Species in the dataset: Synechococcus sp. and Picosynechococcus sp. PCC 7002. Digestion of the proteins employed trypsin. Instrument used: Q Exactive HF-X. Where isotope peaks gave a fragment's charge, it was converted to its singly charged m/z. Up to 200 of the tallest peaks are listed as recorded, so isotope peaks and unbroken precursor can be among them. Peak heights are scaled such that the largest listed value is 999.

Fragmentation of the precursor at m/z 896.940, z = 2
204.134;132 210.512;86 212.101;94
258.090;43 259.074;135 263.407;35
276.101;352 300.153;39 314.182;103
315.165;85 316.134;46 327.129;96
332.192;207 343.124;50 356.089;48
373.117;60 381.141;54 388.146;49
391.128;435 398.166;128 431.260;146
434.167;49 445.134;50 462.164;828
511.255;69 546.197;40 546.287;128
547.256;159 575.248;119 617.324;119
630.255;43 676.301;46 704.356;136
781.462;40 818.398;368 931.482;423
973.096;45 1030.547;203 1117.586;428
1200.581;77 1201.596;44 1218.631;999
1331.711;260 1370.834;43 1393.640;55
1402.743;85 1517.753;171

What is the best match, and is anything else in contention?
M(+15.99)QDAITSVINSADVQGK
Confidence in the match: 99%

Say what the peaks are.
y12 (1218.631); b4 (462.164); b3 (391.128); y11 (1117.586); y9 (931.482); y8 (818.398); b2 (276.101); y13 (1331.711); y3 (332.192); y10 (1030.547); a5 (547.256); y4 (431.260); y7 (704.356); b2-17 (259.074); y2 (204.134); b4-64 (398.166); y5 (546.287); y6 (617.324); b5 (575.248); y3-18 (314.182); b3-64 (327.129); b2-64 (212.101); y3-17 (315.165); y14 (1402.743); b3-18 (373.117); b4-17 (445.134); int(NSAD) (388.146); a4 (434.167); b6 (676.301); b2-18 (258.090); int(DAI) (300.153)